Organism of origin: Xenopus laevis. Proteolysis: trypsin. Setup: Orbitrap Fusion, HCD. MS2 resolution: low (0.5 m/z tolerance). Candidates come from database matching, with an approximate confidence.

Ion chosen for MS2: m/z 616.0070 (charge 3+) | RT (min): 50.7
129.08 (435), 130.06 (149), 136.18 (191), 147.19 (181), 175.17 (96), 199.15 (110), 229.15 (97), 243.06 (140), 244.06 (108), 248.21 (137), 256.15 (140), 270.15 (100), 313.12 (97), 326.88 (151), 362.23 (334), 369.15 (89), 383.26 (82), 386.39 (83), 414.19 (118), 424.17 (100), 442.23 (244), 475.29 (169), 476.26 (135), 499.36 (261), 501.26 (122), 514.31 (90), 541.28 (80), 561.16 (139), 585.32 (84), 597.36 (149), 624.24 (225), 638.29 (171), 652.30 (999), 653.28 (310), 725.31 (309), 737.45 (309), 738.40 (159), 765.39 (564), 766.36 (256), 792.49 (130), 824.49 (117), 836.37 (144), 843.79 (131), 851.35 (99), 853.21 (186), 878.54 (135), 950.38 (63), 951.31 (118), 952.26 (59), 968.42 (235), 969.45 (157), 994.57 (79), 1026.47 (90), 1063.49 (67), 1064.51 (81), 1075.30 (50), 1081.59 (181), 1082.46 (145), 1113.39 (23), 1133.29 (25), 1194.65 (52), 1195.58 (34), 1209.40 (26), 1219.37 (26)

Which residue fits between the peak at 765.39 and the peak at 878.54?
A gap of 113.15 fits leucine or isoleucine (L/I), residue mass 113.08.

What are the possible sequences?
RTPSPLILDQSYINTK
Reliability: 0.99

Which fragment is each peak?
{"y1": 147.19, "y2": 248.21, "y3": 362.23, "y4": 475.29, "y5": 638.29, "y6": 725.31, "y8": 968.42, "y9": 1081.59, "y9(2+)": 541.28, "y10": 1194.65, "b4": 442.23, "b5(2+)": 270.15, "b6": 652.30, "b6(2+)": 326.88, "b7": 765.39, "b7(2+)": 383.26, "b8": 878.54, "b10(2+)": 561.16, "y8-18": 950.38, "y9-18": 1063.49, "y9-17": 1064.51, "b4-18": 424.17, "a4": 414.19, "a1 or y1-18": 129.08, "a7 or y13-18(2+)": 737.45, "y7-17 or y15-18(2+)": 836.37, "b6+i": 653.28, "b7+i": 766.36, "y8+i": 969.45, "y9+i": 1082.46, "y10+i": 1195.58}

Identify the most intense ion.
It is b6 at m/z 652.30: the first 6 residues (RTPSPL), charge 1+.

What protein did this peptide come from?
Cyclin-L1 (ccnl1, Q6GN15), residues 143 to 158; it is shared, with other genes numbering 4.